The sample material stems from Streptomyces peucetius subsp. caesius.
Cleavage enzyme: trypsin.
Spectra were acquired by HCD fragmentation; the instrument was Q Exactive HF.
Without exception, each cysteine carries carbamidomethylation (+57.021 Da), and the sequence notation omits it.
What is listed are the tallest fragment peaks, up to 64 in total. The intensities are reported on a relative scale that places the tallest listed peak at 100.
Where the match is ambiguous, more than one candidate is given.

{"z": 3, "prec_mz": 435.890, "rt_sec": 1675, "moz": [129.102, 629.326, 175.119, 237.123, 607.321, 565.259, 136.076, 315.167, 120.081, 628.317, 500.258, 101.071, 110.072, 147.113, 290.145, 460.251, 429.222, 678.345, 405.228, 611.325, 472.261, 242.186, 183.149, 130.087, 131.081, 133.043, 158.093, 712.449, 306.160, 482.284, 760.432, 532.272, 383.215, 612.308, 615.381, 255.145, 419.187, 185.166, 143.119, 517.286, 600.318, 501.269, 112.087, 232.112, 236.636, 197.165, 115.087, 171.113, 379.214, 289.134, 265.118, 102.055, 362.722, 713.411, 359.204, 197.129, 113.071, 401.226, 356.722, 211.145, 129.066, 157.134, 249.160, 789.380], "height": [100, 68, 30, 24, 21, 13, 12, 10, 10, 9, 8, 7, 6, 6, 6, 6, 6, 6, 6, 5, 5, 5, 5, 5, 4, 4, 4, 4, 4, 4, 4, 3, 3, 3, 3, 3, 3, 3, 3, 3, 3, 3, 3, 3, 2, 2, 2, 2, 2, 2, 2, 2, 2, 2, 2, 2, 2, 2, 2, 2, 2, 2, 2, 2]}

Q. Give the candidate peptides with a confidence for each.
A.
- SRGGAAQLCVMR, 0.99

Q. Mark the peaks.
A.
175.119  y1
306.160  y2
405.228  y3
565.259  y4
678.345  y5
429.222  b5
500.258  b6
628.317  b7
158.093  y1-NH3
289.134  y2-NH3
789.380  y6-NH3
401.226  a5
472.261  a6
600.318  a7
101.071  imm(Q)
112.087  imm(R-NH3)
133.043  imm(C(cam))

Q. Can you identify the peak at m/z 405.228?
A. At m/z 405.228 the ion is y3, which denotes the last 3 residues (VMR), charge 1+.

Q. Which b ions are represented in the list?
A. b5, b6 and b7.

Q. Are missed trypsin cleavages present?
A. Cleavage did not occur after R2; the total is 1.